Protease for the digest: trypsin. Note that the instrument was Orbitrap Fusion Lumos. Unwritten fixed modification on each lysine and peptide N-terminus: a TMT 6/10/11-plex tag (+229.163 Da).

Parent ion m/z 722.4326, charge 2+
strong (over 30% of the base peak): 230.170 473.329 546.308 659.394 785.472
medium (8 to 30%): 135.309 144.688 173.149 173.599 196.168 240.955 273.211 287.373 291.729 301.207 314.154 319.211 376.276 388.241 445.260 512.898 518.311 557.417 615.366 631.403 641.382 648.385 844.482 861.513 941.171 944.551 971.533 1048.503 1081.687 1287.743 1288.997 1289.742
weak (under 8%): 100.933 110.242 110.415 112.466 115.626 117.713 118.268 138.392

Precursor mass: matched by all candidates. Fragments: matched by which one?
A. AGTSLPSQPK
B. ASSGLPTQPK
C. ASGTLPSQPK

Candidate C: ASGTLPSQPK. b and y ion matches: 7 for A, 5 for B and 9 for C.

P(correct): 99%
Matched peaks: tag ion (230.17); a1 (273.21); b1 (301.21); y1 (376.28); b2 (388.24); b3 (445.26); y2 (473.33); a4 (518.31); b4 (546.31); a5 (631.40); b5-H2O (641.38); b5 (659.39); y5 (785.47); b8 (971.53)